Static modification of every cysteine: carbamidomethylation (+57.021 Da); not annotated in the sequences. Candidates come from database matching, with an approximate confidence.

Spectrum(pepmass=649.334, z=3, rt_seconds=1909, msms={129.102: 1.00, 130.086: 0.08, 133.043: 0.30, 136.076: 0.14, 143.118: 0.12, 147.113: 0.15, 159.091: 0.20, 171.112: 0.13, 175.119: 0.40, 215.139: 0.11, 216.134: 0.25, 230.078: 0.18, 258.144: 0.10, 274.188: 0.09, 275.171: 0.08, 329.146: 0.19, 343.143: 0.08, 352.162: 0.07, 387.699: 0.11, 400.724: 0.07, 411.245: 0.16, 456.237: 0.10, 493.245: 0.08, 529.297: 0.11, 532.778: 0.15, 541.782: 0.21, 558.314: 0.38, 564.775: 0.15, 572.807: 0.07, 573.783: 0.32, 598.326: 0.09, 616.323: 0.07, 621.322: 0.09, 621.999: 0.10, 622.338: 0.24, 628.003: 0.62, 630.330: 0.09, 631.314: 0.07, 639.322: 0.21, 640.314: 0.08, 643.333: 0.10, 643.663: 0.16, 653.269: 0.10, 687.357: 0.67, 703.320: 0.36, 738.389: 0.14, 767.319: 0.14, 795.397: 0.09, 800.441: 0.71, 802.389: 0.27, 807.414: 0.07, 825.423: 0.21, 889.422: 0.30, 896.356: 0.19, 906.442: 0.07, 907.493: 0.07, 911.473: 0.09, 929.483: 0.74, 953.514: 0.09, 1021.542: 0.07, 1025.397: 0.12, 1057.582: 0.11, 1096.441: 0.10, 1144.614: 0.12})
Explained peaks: 143.118 [a2+], 171.112 [b2+], 175.119 [y1+], 216.134 [internal SK], 258.144 [internal KE], 274.188 [y2+], 352.162 [b6++], 400.724 [y6++], 411.245 [y3+], 456.237 [y7-H2O++], 529.297 [y8++], 558.314 [y4+], 564.775 [b10-H2O++], 572.807 [y9++], 573.783 [b10++], 621.322 [b11-H2O++], 622.338 [y10++], 628.003 [parent-CH4SO+++], 630.330 [b11++], 639.322 [b6-CH4SO+], 643.333 [parent-H2O+++], 643.663 [parent-NH3+++], 687.357 [y5+], 703.320 [b6+], 738.389 [b7-CH4SO+], 800.441 [y6+], 802.389 [b7+], 825.423 [b8-CH4SO+], 889.422 [b8+], 911.473 [y7-H2O+], 929.483 [y7+], 953.514 [b9-CH4SO+], 1057.582 [y8+], 1144.614 [y9+]
Candidate: VANRM[+15.9949]DVSKEIEFHVR
Estimated confidence: very strong
Mods: oxidation on M5; Molecular formula: C83H136N26O26S; Monoisotopic mass: 1944.9840 Da; Share of listed intensity explained: 64%; Backbone bonds with an ion: 11 of 15; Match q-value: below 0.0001; Protein: Inter-alpha-trypsin inhibitor heavy chain 3b, tandem duplicate 1 (LOC127372346, A0A8P4KPX1); Protein positions: 51-66; Protein's organism: Dicentrarchus labrax; Measured neutral mass: 1944.980 Da

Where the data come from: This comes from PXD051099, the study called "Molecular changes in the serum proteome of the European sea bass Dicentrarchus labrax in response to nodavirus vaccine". The material is from Dicentrarchus labrax. Experimental condition: material: blood serum. enzyme=trypsin. Tandem mass spectra were obtained on Orbitrap Exploris 480.